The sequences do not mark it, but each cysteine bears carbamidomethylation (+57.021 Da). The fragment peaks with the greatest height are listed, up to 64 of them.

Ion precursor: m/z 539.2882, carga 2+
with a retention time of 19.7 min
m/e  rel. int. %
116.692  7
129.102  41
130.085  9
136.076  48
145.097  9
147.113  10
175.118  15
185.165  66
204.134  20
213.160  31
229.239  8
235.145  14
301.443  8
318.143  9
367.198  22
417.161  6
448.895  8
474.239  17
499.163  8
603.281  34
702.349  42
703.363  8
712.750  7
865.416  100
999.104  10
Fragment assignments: 175.118 y1 | 474.239 y4 | 603.281 y5 | 702.349 y6 | 865.416 y7 | 213.160 b2 | 185.165 a2 | 136.076 immonium Y
Candidates: {"VIYVENGQR": 0.99}
Formula: C47H76N14O15
Theoretical neutral mass: 1076.5615 Da
Error: +0.4 ppm
Bond coverage: 5 of 8
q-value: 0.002
Order taken from the database: V1-I2, N6-Q8

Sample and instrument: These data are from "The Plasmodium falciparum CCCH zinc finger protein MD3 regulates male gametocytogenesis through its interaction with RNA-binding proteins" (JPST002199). Sample conditions: organism: Plasmodium falciparum. Cleaved with trypsin. Fragmentation: HCD.